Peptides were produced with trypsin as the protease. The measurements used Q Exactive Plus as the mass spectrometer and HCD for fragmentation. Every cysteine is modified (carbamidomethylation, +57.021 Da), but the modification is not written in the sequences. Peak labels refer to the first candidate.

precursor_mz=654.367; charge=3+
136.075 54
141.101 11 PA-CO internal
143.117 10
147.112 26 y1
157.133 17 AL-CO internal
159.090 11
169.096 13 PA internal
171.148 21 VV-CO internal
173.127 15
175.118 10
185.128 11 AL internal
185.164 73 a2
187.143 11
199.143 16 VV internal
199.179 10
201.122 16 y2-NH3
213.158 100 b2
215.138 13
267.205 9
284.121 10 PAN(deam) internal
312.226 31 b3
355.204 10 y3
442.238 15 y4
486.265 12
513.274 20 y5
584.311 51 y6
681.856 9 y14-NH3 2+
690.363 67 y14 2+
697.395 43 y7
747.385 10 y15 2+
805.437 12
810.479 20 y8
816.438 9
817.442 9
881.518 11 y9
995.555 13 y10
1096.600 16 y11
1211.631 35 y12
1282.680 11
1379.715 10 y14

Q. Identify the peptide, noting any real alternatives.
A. VLVVGNPAN(deam)TNALIAASHAK
ID confidence: 0.98

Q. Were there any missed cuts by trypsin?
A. Missed cleavages: none.

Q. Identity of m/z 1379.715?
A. m/z 1379.715 = y14; the last 14 residues (PANTNALIAASHAK), charge 1+.

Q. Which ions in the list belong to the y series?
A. y1, y3, y4, y5, y6, y7, y8, y9, y10, y11, y12, y14 and y15.